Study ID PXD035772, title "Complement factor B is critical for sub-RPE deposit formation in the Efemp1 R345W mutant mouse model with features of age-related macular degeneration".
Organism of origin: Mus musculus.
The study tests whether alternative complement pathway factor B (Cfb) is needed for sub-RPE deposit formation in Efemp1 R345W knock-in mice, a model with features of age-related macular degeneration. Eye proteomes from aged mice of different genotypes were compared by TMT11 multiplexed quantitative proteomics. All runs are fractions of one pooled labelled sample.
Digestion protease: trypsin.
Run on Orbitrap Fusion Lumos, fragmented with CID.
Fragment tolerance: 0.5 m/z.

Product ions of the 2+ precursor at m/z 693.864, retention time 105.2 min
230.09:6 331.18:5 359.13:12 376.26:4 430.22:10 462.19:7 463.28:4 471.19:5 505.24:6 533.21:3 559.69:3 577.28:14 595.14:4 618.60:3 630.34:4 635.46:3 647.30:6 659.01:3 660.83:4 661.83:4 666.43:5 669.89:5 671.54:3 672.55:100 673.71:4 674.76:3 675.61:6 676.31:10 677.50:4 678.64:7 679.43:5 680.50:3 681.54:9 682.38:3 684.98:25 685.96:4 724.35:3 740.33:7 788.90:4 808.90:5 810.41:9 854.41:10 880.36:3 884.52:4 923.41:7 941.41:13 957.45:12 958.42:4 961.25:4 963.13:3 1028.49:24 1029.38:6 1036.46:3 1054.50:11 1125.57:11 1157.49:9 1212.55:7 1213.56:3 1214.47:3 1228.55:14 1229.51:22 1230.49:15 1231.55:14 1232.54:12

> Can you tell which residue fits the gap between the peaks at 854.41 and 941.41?
The distance between the peaks is 87.00, which fits the residue mass of serine (S), 87.03.

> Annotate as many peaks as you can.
{"y5": 533.21, "y6 +N": 647.30, "y7 +Y": 810.41, "y8 +F": 957.45, "y9 +A": 1028.49, "b1 +[TMT6plex]-E": 359.13, "b2 +A": 430.22, "b3 +F": 577.28, "b4 +Y": 740.33, "b5 +N": 854.41, "b6 +S": 941.41, "b7 +L": 1054.50, "b8 +A": 1125.57, "b9 +S": 1212.55, "y6-NH3": 630.34, "b6-H2O": 923.41, "b7-H2O": 1036.46, "a1": 331.18, "p-H2O^2+": 684.98, "y8 M+1": 958.42, "y9 M+1": 1029.38, "b9 M+1": 1213.56}

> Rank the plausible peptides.
1. [TMT6plex]-EAFYNSLASR (99%)

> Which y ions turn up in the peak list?
y5, y6, y7, y8 and y9.

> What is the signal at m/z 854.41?
Identity of m/z 854.41: b5 - the first 5 residues (EAFYN), charge 1+.